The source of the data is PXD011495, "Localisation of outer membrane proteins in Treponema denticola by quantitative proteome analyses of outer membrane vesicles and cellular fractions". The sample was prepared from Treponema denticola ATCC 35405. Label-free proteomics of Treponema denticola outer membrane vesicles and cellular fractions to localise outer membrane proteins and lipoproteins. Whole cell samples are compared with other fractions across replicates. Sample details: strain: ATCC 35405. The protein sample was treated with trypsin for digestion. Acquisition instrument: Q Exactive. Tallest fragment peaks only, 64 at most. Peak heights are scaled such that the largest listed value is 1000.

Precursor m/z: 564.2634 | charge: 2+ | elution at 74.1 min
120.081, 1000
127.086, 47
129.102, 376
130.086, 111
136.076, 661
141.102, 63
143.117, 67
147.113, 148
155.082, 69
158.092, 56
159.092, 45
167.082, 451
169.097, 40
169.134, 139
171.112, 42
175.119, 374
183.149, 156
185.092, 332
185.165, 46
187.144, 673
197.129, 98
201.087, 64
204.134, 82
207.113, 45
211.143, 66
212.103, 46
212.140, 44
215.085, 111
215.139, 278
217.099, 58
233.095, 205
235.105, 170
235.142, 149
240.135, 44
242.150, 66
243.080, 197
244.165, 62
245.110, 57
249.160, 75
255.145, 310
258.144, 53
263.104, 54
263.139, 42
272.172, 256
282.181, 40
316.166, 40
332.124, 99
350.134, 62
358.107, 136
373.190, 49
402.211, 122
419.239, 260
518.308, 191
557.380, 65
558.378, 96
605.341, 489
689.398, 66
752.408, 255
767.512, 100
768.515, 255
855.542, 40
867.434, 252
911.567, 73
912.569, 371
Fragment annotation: 120.081 (Imm-F); 158.092 (y1-NH3); 175.119 (y1); 233.095 (a2); 243.080 (b2-H2O); 255.145 (y2-NH3); 272.172 (y2); 332.124 (internal DFS-H2O); 350.134 (internal DFS); 358.107 (b3-H2O); 402.211 (y3-NH3); 419.239 (y3); 518.308 (y4); 605.341 (y5); 752.408 (y6); 867.434 (y7)
Rank 1: EMDFSVFPR
Match probability: 99%
Competing matches: n/a
Molecular formula: C51H74N12O15S | Theoretical neutral mass: 1126.5117 Da | Precursor mass error: +0.5 ppm | Intensity explained: 40% | Cleavages seen: 7 of 8 | Measured neutral mass: 1126.512 Da | Residues whose order the peaks leave open: E1-M2